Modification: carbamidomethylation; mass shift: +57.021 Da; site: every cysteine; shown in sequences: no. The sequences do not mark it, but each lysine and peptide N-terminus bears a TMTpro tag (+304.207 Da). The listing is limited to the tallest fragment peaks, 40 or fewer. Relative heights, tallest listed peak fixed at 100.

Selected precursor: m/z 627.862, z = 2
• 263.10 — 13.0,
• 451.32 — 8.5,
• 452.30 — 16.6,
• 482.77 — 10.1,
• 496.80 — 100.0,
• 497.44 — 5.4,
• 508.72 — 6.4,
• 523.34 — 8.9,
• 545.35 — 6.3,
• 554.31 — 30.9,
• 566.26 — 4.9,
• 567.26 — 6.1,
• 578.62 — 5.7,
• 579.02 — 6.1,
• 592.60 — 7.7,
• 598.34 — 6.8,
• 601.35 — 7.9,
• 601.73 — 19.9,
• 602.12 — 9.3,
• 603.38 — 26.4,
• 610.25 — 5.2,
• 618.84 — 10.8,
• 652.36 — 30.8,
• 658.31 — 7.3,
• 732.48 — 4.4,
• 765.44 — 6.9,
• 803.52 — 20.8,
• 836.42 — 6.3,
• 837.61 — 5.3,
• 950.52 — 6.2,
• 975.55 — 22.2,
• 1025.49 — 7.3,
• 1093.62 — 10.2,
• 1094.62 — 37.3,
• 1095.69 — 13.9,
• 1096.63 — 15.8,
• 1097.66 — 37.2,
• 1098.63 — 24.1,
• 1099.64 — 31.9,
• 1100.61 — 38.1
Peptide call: FAELARPF (confidence 0.90); FAEIARPF (confidence 0.05)
Mods: only the fixed ones
Matched intensity: 42%
Cleavages seen: 7 of 7
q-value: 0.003
Peptide ends: one end was not made by the enzyme
Matched peaks (top candidate): {"y2": 263.10, "b1": 452.30, "b6^2": 496.80, "b2": 523.34, "b7^2": 545.35, "y5": 603.38, "prec-H2O^2": 618.84, "b3": 652.36, "y6": 732.48, "b4": 765.44, "y7": 803.52, "b5": 836.42, "b6-NH3": 975.55}

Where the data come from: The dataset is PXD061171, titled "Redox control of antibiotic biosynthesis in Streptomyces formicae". Organism of origin: Streptomyces formicae. Recorded for this sample: material: whole-cell biomass; medium: SFM agar; time: 5 days growth. For digestion, trypsin was used. The spectra come from Orbitrap Eclipse, and fragmentation was by CID. Expect fragment mass errors of up to 0.5 m/z.